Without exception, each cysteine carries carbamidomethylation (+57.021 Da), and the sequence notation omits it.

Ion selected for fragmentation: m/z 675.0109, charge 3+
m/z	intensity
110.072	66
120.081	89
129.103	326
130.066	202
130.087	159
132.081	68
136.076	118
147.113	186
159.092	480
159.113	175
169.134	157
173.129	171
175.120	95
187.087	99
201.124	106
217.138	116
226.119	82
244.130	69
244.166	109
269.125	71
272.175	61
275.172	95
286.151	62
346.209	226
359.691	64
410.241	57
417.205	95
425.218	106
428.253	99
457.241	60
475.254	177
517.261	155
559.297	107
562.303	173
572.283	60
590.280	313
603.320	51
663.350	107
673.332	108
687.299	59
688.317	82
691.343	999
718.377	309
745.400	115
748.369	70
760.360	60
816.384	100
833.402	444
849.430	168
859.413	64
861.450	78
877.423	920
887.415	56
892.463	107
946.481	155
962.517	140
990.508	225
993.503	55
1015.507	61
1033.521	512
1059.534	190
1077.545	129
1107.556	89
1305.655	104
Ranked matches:
1) ERLYEWISIDKDEAGAK (99%)
Molecular formula: C90H139N23O30; Intensity explained: 73%; Bonds covered: 13 of 16; From protein: Phosphatidylinositol 3,4,5-trisphosphate 5-phosphatase 2 (INPPL1, O15357); Protein positions: 883-899; Taxon: Homo sapiens; Observed mass: 2022.011 Da
Fragment assignments:
y_1-H2O	129.10
y_1-NH3	130.09
imm(Y)	136.08
y_1	147.11
imm(W)	159.09
y_2-NH3	201.12
DK internal	244.13
b_2-NH3	269.13
y_3	275.17
b_2	286.15
y_4	346.21
y_7 2+	359.69
y_8 2+	417.21
y_5-H2O	457.24
y_5	475.25
y_10 2+	517.26
b_4	562.30
y_6	590.28
a_5	663.35
b_5-H2O	673.33
b_5	691.34
y_7	718.38
y_8	833.40
a_6	849.43
b_6-H2O	859.41
b_6	877.42
y_9	946.48
a_7	962.52
b_7	990.51
y_10-H2O	1015.51
y_10	1033.52
b_8-H2O	1059.53
b_8	1077.55
b_10	1305.66

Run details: Species sampled: Homo sapiens. Proteins were digested with trypsin. Fragmentation was done with HCD.